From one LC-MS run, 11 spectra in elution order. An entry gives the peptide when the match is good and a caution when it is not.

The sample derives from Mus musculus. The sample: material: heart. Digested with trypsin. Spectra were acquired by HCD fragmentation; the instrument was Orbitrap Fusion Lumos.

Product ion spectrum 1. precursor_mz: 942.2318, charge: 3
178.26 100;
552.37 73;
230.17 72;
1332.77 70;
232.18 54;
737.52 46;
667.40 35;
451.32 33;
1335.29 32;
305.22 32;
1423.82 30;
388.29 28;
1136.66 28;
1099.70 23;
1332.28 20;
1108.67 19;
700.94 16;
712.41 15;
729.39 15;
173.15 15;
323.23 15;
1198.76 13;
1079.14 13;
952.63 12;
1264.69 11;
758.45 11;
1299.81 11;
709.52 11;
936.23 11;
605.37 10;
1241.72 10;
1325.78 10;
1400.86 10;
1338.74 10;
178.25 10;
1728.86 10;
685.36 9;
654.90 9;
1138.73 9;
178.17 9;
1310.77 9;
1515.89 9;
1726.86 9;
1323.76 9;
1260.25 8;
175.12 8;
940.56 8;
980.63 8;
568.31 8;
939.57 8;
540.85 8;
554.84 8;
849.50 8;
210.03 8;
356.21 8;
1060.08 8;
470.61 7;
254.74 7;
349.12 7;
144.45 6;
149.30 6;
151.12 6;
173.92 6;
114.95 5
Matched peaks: {"451.32": "y(1)+", "552.37": "y(2)+", "667.40": "y(3)+", "1099.70": "y(4)+", "1198.76": "y(5)+", "1299.81": "y(6)+", "1400.86": "y(7)+", "700.94": "y(7)++", "1515.89": "y(8)+", "758.45": "y(8)++", "737.52": "b(1)+", "980.63": "b(3)+", "1108.67": "b(4)+", "554.84": "b(4)++", "605.37": "b(5)++", "654.90": "b(6)++", "1423.82": "b(7)+", "712.41": "b(7)++", "1079.14": "b(11)++", "1136.66": "b(12)++", "849.50": "y(10)-H2O++", "709.52": "a(1)+", "952.63": "a(3)+", "936.23": "prec-NH3+++", "305.22": "cleaved tag"}
Proposed sequence: [TMTpro]-K[TMTpro]GWQTVDTTVK[TMTpro]DTK[TMTpro] picked at isotope +1
Estimated probability: 0.99
Other contenders: none
Monoisotopic mass: 2822.6648 Da

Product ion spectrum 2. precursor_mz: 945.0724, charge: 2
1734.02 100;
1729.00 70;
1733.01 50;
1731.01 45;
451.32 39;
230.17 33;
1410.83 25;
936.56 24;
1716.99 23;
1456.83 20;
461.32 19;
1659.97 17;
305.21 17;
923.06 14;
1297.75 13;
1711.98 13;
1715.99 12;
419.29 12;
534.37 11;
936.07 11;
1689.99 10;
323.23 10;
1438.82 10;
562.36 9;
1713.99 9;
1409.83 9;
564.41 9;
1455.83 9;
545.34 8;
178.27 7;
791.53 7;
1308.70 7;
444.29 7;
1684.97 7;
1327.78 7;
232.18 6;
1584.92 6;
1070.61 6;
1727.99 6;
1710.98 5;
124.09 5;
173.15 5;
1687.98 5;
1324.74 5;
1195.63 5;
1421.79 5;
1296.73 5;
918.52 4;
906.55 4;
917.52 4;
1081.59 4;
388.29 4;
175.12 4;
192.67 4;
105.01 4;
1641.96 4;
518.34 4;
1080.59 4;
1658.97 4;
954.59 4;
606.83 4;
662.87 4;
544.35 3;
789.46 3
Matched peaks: {"451.32": "y(1)+", "564.41": "y(2)+", "791.53": "y(5)+", "954.59": "y(6)+", "461.32": "b(1)+", "562.36": "b(2)+", "1324.74": "b(10)+", "662.87": "b(10)++", "1409.83": "y(11)-H2O+", "544.35": "b(2)-H2O+", "545.34": "b(2)-NH3+", "789.46": "b(4)-NH3+", "917.52": "b(6)-NH3+", "1080.59": "b(7)-NH3+", "534.37": "a(2)+", "1296.73": "a(10)+", "305.21": "cleaved tag", "918.52": "b(6)-NH3+ iso1", "1081.59": "b(7)-NH3+ iso1", "1297.75": "a(10)+ iso1", "1410.83": "y(11)-H2O+ iso1"}
Proposed sequence: [TMTpro]-RTPFGAYGGLLK[TMTpro] picked at isotope +1
Estimated probability: 0.99
Other contenders: none
Monoisotopic mass: 1887.1227 Da

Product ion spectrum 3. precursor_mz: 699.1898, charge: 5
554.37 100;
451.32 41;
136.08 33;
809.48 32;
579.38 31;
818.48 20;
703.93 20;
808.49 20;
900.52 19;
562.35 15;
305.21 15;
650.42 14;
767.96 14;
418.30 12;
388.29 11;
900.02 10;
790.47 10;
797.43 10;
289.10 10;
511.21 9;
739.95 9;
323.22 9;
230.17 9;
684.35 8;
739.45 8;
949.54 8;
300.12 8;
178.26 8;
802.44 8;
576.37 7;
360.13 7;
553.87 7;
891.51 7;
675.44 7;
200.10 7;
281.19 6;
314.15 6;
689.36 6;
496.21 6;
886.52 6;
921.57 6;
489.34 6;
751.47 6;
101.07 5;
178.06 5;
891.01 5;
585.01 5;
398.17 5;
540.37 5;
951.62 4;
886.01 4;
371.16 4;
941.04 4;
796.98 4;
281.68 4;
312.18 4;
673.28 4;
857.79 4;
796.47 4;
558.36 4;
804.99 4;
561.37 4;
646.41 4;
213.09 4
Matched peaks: {"451.32": "y(1)+", "579.38": "y(2)+", "650.42": "y(3)+", "751.47": "y(4)+", "808.49": "y(5)+", "921.57": "y(6)+", "418.30": "b(1)+", "489.34": "b(2)+", "576.37": "b(3)+", "675.44": "b(4)+", "554.37": "b(5)++", "646.41": "b(7)++", "703.93": "b(8)++", "739.45": "b(9)++", "767.96": "b(10)++", "818.48": "b(11)++", "900.02": "b(12)++", "949.54": "b(13)++", "561.37": "y(2)-H2O+", "562.35": "y(2)-NH3+", "281.68": "y(2)-NH3++", "790.47": "y(5)-H2O+", "558.36": "b(3)-H2O+", "809.48": "b(11)-H2O++", "891.01": "b(12)-H2O++", "941.04": "b(13)-NH3++", "200.10": "QA internal", "289.10": "C[Carbamidomethyl]Q internal", "300.12": "PSD internal", "314.15": "AQN internal", "360.13": "C[Carbamidomethyl]QA internal", "371.16": "PSDA internal", "101.07": "imm. Q", "136.08": "imm. Y", "305.21": "cleaved tag", "739.95": "b(9)++ iso1", "891.51": "b(12)-H2O++ iso1", "900.52": "b(12)++ iso1"}
Proposed sequence: [TMTpro]-IASVK[TMTpro]PSDAGTYVC[Carbamidomethyl]QAQNALGTAQK[TMTpro] picked at isotope +1
Estimated probability: 0.95
Other contenders: none
Monoisotopic mass: 3489.9071 Da

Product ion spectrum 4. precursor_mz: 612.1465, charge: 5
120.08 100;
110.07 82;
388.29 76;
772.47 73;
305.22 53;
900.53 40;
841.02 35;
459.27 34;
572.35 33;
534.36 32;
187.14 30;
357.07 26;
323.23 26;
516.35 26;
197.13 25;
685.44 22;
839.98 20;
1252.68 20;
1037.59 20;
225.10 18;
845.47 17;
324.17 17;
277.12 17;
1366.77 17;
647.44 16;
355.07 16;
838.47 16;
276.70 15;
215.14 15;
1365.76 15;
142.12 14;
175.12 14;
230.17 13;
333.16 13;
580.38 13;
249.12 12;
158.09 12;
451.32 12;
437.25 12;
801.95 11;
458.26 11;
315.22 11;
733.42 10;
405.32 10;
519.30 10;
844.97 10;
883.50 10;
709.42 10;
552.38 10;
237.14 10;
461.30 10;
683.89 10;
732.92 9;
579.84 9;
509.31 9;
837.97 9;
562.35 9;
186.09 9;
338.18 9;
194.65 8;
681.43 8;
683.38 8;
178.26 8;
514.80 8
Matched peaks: {"175.12": "y(1)+", "459.27": "y(4)+", "572.35": "y(5)+", "685.44": "y(6)+", "772.47": "y(7)+", "900.53": "y(8)+", "1252.68": "y(11)+", "1365.76": "y(12)+", "683.38": "y(12)++", "732.92": "y(13)++", "844.97": "y(15)++", "215.14": "b(2)+", "647.44": "b(3)+", "1037.59": "b(6)+", "519.30": "b(6)++", "158.09": "y(1)-NH3+", "883.50": "y(8)-NH3+", "197.13": "b(2)-H2O+", "315.22": "b(3)-H2O++", "187.14": "a(2)+", "186.09": "NA internal", "225.10": "SH internal", "237.14": "HV internal", "249.12": "FE-CO internal", "277.12": "FE internal", "324.17": "SHV internal", "333.16": "NAF internal", "338.18": "LSH internal", "437.25": "LSHV internal", "516.35": "TK[TMTpro]-H2O internal", "534.36": "TK[TMTpro] internal", "552.38": "K[TMTpro]F-CO internal", "580.38": "K[TMTpro]F internal", "681.43": "TK[TMTpro]F internal", "709.42": "K[TMTpro]FE internal", "110.07": "imm. H", "120.08": "imm. F", "305.22": "cleaved tag", "683.89": "y(12)++ iso1", "733.42": "y(13)++ iso1", "845.47": "y(15)++ iso1", "1366.77": "y(12)+ iso1"}
Proposed sequence: ITK[TMTpro]FENAFLSHVISQHQSLLGNIR
Estimated probability: 0.99
Other contenders: none
Monoisotopic mass: 3055.6892 Da; Precursor error: +2.3 ppm

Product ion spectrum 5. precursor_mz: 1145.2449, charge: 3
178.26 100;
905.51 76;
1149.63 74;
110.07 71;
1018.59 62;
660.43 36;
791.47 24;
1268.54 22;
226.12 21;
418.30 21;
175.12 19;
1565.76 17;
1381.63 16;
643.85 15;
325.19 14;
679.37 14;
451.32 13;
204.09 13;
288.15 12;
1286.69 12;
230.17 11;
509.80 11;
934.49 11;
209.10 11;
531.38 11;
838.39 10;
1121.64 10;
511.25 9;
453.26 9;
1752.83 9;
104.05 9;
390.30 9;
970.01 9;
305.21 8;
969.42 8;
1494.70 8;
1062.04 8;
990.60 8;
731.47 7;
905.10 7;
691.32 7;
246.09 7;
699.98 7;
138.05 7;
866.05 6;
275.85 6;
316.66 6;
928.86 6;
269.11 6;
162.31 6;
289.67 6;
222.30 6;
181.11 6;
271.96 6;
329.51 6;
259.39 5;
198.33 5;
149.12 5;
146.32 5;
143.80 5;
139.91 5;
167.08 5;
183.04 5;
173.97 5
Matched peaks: {"175.12": "y(1)+", "691.32": "y(5)+", "838.39": "y(6)+", "969.42": "y(7)+", "1268.54": "y(10)+", "1381.63": "y(11)+", "1494.70": "y(12)+", "1565.76": "y(13)+", "418.30": "b(1)+", "531.38": "b(2)+", "660.43": "b(3)+", "791.47": "b(4)+", "905.51": "b(5)+", "1018.59": "b(6)+", "1149.63": "b(7)+", "1286.69": "b(8)+", "643.85": "b(8)++", "679.37": "b(9)++", "934.49": "b(14)++", "970.01": "b(15)++", "390.30": "a(1)+", "990.60": "a(6)+", "1121.64": "a(7)+", "181.11": "HA-CO internal", "209.10": "HA internal", "226.12": "PQ internal", "246.09": "MN internal", "269.11": "MH internal", "325.19": "PQV internal", "511.25": "PQVAD internal", "104.05": "imm. M", "110.07": "imm. H", "305.21": "cleaved tag"}
Proposed sequence: [TMTpro]-LLEMNLMHAPQVADAILGNQMFTHYDR picked at isotope +1
Estimated probability: 0.99
Other contenders: none
Monoisotopic mass: 3431.7113 Da

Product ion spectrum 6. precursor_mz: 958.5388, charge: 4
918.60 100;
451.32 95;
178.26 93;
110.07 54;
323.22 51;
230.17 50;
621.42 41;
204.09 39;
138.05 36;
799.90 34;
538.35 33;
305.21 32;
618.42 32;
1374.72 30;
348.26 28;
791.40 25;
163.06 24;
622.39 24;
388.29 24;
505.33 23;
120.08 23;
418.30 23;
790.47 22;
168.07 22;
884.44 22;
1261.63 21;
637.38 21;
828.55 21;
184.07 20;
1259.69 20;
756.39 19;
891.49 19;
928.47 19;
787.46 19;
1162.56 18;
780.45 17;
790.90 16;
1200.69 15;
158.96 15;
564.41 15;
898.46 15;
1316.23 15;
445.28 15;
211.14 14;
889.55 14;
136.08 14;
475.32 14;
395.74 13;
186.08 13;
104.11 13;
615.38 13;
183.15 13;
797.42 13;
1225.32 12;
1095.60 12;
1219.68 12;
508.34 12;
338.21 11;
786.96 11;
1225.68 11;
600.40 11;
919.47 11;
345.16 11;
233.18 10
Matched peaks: {"451.32": "y(1)+", "538.35": "y(2)+", "338.21": "y(3)++", "891.49": "y(5)+", "1200.69": "y(8)+", "418.30": "b(1)+", "505.33": "b(2)+", "618.42": "b(3)+", "828.55": "b(5)+", "1259.69": "b(20)++", "1316.23": "b(21)++", "600.40": "b(3)-H2O+", "110.07": "imm. H", "120.08": "imm. F", "305.21": "cleaved tag"}
Proposed sequence: [TMTpro]-ISLPLPTFSSLNLRETN[Deamidated]LESLPLVDTHSK[TMTpro]
Estimated probability: 0.45
Other contenders: [TMTpro]-ISLPLPTFSSLN[Deamidated]LRETNLESLPLVDTHSK[TMTpro] [0.45]

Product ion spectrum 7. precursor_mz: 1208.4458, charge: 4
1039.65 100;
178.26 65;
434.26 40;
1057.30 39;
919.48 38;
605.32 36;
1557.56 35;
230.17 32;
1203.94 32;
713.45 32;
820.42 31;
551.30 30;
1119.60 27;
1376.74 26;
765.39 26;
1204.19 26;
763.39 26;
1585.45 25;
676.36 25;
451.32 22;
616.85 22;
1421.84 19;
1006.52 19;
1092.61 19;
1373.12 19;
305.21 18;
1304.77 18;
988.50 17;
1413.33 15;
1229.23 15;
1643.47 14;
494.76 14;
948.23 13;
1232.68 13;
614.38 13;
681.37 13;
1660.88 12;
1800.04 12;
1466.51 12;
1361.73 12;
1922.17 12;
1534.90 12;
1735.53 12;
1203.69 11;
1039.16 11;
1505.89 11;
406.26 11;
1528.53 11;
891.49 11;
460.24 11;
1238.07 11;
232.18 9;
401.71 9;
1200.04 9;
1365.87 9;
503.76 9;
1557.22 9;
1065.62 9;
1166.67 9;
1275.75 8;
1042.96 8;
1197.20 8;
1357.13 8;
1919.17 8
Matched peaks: {"451.32": "y(1)+", "614.38": "y(2)+", "713.45": "y(3)+", "1166.67": "y(7)+", "1039.65": "y(12)++", "1421.84": "y(19)++", "948.23": "y(19)+++", "1585.45": "y(22)++", "1057.30": "y(22)+++", "1200.04": "y(26)+++", "434.26": "b(1)+", "605.32": "b(3)+", "676.36": "b(4)+", "763.39": "b(5)+", "820.42": "b(6)+", "919.48": "b(7)+", "1006.52": "b(8)+", "1119.60": "b(9)+", "1232.68": "b(10)+", "1361.73": "b(11)+", "1660.88": "b(14)+", "1376.74": "b(24)++", "1373.12": "b(33)+++", "1413.33": "y(19)-NH3++", "988.50": "b(8)-H2O+", "406.26": "a(1)+", "891.49": "a(7)+", "1203.69": "prec-H2O++++", "1203.94": "prec-NH3++++", "305.21": "cleaved tag", "1204.19": "prec-NH3++++ iso1"}
Proposed sequence: [TMTpro]-EGNASGVSLLEALDTILPPTRPTDK[TMTpro]PLRLPLQDVYK[TMTpro] picked at isotope +1
Estimated probability: 0.99
Other contenders: none
Monoisotopic mass: 4828.7524 Da

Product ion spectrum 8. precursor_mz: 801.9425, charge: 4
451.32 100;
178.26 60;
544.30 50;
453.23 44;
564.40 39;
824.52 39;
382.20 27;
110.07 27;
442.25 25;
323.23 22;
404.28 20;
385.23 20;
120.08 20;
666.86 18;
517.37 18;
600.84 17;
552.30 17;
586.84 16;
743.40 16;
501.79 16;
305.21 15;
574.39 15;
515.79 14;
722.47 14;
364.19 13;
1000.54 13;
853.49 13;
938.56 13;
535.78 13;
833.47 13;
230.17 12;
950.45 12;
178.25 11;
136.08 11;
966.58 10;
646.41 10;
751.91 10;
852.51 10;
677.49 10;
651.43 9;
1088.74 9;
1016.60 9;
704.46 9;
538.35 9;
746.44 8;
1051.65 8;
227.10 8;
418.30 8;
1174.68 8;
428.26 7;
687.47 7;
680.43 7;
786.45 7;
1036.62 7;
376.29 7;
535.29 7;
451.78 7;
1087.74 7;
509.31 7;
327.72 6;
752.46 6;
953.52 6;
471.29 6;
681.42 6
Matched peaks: {"451.32": "y(1)+", "681.42": "y(3)+", "752.46": "y(4)+", "853.49": "y(5)+", "966.58": "y(6)+", "1174.68": "y(8)+", "953.52": "y(15)++", "404.28": "b(1)+", "517.37": "b(2)+", "327.72": "b(3)++", "385.23": "b(4)++", "442.25": "b(5)++", "515.79": "b(6)++", "544.30": "b(7)++", "600.84": "b(8)++", "743.40": "b(11)++", "535.29": "b(7)-H2O++", "535.78": "b(7)-NH3++", "376.29": "a(1)+", "110.07": "imm. H", "120.08": "imm. F", "305.21": "cleaved tag"}
Proposed sequence: [TMTpro]-VIHDNFGIVEGLMTTVHAITATQ[Deamidated]K[TMTpro]
Estimated probability: 0.95
Other contenders: none
Monoisotopic mass: 3203.7510 Da; Precursor error: -3.1 ppm

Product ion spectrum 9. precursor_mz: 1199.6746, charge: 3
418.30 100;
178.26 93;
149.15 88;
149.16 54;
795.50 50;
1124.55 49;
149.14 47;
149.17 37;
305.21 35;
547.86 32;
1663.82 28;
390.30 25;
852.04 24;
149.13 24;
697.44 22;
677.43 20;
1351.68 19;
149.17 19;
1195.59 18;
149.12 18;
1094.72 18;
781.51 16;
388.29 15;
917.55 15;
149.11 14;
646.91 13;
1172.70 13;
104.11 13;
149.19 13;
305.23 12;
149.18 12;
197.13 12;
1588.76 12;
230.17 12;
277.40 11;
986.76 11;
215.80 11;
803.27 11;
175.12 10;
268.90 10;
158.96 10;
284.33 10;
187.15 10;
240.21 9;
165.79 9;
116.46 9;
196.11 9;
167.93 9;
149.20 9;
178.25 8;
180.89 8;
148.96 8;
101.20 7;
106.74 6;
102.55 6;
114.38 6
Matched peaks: {"175.12": "y(1)+", "1124.55": "y(9)+", "1195.59": "y(10)+", "1351.68": "y(12)+", "1663.82": "y(16)+", "418.30": "b(1)+", "1094.72": "b(4)+", "547.86": "b(4)++", "646.91": "b(6)++", "697.44": "b(7)++", "795.50": "b(9)++", "852.04": "b(10)++", "390.30": "a(1)+", "677.43": "PFK[TMTpro] internal", "305.21": "cleaved tag"}
Proposed sequence: [TMTpro]-LPFK[TMTpro]PTTPVIMVGPGTGVAPFMGFIQER picked at isotope +1
Estimated probability: 0.90
Other contenders: none
Monoisotopic mass: 3594.9956 Da

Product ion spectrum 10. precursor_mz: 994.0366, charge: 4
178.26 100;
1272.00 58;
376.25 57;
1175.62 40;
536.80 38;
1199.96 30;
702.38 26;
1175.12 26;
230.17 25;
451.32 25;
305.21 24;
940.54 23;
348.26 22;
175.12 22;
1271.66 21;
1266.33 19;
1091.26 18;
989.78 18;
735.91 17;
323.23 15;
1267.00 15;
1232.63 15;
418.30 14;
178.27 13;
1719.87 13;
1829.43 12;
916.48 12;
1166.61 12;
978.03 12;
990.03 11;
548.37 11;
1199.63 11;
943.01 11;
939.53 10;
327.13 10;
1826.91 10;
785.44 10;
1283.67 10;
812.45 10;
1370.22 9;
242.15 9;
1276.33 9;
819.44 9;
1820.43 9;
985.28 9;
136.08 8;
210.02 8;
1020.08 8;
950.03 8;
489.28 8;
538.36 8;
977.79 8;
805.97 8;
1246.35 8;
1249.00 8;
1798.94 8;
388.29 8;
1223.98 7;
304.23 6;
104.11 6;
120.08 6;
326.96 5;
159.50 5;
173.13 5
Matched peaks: {"175.12": "y(1)+", "489.28": "y(4)+", "916.48": "y(8)+", "536.80": "y(9)++", "735.91": "y(13)++", "1175.12": "y(21)++", "1232.63": "y(22)++", "1798.94": "y(29)++", "1199.63": "y(29)+++", "376.25": "b(1)+", "702.38": "b(4)+", "812.45": "b(9)++", "943.01": "b(11)++", "1199.96": "b(27)+++", "1283.67": "y(11)-NH3+", "1166.61": "y(21)-NH3++", "348.26": "a(1)+", "327.13": "PND internal", "120.08": "imm. F", "136.08": "imm. Y", "305.21": "cleaved tag", "1175.62": "y(21)++ iso1"}
Proposed sequence: [TMTpro]-APNDFNLK[TMTpro]DFNVGGYIQAVLDRNLAENISR picked at isotope +1
Estimated probability: 0.90
Other contenders: none
Monoisotopic mass: 3971.1150 Da

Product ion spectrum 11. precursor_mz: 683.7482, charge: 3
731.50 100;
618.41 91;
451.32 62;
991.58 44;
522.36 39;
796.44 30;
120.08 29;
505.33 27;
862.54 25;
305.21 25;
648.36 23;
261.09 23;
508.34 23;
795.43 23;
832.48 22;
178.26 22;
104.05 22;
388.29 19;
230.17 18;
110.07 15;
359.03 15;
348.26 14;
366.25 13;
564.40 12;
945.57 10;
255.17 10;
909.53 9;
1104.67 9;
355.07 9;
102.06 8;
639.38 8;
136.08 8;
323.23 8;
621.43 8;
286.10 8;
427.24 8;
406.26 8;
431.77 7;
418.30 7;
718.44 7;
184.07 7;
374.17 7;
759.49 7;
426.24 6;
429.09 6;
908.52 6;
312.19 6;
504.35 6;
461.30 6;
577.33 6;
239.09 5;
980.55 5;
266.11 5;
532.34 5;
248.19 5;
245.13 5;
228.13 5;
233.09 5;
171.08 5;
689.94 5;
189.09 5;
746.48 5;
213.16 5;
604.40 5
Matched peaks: {"451.32": "y(1)+", "522.36": "y(2)+", "621.43": "y(3)+", "718.44": "y(4)+", "832.48": "y(5)+", "945.57": "y(6)+", "406.26": "b(1)+", "505.33": "b(2)+", "618.41": "b(3)+", "731.50": "b(4)+", "862.54": "b(5)+", "991.58": "b(6)+", "1104.67": "b(7)+", "504.35": "y(2)-H2O+", "604.40": "y(3)-NH3+", "213.16": "VL internal", "228.13": "IN internal", "233.09": "ME-CO internal", "245.13": "IM internal", "261.09": "ME internal", "374.17": "IME internal", "102.06": "imm. E", "104.05": "imm. M", "305.21": "cleaved tag"}
Proposed sequence: [TMTpro]-TVLIMELINN[Ammonia-loss]VAK[TMTpro]
Estimated probability: 0.55
Other contenders: [TMTpro]-TVLIMELIN[Ammonia-loss]NVAK[TMTpro] [0.20]